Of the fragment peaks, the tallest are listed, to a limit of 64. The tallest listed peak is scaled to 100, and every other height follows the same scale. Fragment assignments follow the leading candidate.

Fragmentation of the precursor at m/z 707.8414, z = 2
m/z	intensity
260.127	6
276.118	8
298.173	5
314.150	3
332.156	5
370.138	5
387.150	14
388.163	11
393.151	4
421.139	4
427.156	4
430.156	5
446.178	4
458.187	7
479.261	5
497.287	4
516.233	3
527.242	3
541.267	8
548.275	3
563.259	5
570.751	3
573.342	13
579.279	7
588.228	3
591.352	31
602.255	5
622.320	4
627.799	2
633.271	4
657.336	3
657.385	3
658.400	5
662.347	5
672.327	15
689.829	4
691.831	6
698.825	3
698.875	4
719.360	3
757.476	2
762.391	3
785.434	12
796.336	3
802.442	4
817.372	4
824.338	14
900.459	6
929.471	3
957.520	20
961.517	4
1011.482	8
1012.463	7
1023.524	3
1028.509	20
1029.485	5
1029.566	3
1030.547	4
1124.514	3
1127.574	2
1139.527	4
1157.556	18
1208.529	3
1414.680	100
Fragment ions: 591.352 [y5] | 785.434 [y7 +GH] | 900.459 [y8 +D] | 1028.509 [y9 +Q] | 1157.556 [y10 +E] | 579.279 [y10^2+] | 672.327 [y11^2+ +W] | 824.338 [b7] | 573.342 [y5-H2O] | 1011.482 [y9-NH3] | 1139.527 [y10-H2O] | 796.336 [a7] | 698.825 [precursor-H2O^2+] | 1414.680 [precursor] | 430.156 [int(EQDG)]
Best candidate: AWEQDGHPFSIK (99%)
Calculated monoisotopic mass: 1413.6677 Da | Source protein: STAS domain protein (CCNA_00440, A0A0H3C3R0) | Stretches of unproven order: G6-H7, P8-K12

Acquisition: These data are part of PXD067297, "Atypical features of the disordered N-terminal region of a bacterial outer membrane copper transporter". Sample species: Caulobacter vibrioides NA1000. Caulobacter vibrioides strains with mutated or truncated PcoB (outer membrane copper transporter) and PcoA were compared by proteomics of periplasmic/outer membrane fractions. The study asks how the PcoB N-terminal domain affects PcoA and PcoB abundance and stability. The sample: strain: NA1000; medium: PYE. Protease for the digest: trypsin. Data acquired on timsTOF Pro.